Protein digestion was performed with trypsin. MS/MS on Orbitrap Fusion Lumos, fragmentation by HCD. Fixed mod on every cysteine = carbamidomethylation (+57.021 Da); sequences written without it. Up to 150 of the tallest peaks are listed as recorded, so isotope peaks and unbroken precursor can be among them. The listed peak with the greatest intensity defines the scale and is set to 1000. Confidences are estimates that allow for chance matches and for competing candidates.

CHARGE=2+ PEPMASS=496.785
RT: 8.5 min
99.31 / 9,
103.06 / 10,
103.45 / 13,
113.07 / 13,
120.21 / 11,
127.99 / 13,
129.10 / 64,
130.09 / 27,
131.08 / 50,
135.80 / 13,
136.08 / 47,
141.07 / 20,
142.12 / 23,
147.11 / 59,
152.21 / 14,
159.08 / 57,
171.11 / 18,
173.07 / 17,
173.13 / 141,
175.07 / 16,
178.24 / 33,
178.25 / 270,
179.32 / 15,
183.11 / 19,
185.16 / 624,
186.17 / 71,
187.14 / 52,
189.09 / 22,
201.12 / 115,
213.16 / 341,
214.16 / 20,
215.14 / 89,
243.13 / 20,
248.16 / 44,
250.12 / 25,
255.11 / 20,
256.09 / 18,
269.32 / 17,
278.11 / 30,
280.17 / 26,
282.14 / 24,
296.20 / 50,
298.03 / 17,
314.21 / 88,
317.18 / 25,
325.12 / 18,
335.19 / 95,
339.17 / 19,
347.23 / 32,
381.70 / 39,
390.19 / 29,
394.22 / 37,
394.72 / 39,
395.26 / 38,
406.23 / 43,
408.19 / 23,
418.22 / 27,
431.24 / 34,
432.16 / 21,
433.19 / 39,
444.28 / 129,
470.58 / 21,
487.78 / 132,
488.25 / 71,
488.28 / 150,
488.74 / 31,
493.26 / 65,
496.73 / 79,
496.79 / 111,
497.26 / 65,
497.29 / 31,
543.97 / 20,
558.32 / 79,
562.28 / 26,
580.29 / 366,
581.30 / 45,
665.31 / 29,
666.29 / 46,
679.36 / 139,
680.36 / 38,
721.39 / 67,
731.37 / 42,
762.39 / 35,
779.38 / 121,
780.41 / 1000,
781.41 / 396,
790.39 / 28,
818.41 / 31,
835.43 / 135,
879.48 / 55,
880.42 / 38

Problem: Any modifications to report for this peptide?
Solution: No.

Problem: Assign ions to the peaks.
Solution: y1 (147.11), y2 (248.16), y3 (335.19), y4 (406.23), y5 (493.26), y6 (580.29), y7 (679.36), y8 (780.41), y9 (879.48), b2 (213.16), b3 (314.21), y1-H2O (129.10), y1-NH3 (130.09), y3-H2O (317.18), y6-H2O (562.28), y8-H2O (762.39), y8-H2O++ (381.70), y9-H2O++ (431.24), b3-H2O (296.20), b4-H2O (395.26), a2 (185.16), precursor-H2O++ (487.78), int(SA-CO) (131.08), int(SA-H2O) (141.07), int(SA) (159.08), int(VT-CO) (173.13), int(SS) (175.07), int(VT-H2O) (183.11), int(ST) (189.09), int(VT) (201.12), a2 M+1 (186.17), b2 M+1 (214.16), precursor-H2O++ M+1 (488.28), y6 M+1 (581.30), y7 M+1 (680.36), y8 M+1 (781.41)

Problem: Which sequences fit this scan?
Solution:
1) LVTVSSASTK [0.99]

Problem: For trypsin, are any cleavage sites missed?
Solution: No missed cleavages.

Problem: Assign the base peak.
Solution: The peak at m/z 780.41 is the ion y8, which here means the last 8 residues (TVSSASTK), charge 1+.

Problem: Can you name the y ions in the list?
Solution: y1, y2, y3, y4, y5, y6, y7, y8 and y9.

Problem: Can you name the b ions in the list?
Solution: b2 and b3.